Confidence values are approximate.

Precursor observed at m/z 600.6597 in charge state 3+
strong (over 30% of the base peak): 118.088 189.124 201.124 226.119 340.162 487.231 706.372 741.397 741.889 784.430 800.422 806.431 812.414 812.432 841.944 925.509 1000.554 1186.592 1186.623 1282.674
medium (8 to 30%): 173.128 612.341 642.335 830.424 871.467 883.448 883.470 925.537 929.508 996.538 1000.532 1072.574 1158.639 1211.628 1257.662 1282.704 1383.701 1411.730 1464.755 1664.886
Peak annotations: 118.088: y1+, 173.128: a2+, 189.124: y2+, 201.124: b2+, 226.119: internal PQ, 340.162: internal PQN, 487.231: internal PQNF, 706.372: b13++, 741.889: b14++, 800.422: b7+, 806.431: b15++, 812.432: y8-H2O+, 830.424: y8+, 841.944: b16++, 871.467: b8+, 929.508: y9+, 1000.532: y10+, 1411.730: b13+, 1464.755: b14-H2O+, 1664.886: b16-H2O+
Potential peptides: {"VTPQNFLAVLRGDAEAV": "very high, 99%"}
Calculated mass: 1798.9577 Da | Precursor mass error: -0.3 ppm | Stretches of unproven order: V1-T2, P3-L7, L10-D13

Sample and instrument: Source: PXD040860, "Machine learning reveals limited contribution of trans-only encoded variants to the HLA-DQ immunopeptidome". Taxon: Homo sapiens. The sample: run type: fraction series; strain: IHW09013; material: HLA-homozygous B lymphoblastoid cells; medium: RPMI with 15% fetal bovine serum and sodium pyruvate; extract: HLA-DQ-bound peptides (SPVL3 antibody affinity eluate); fraction: RP-HPLC fraction 27. No protease was used to prepare these peptides. Recorded on TripleTOF 5600.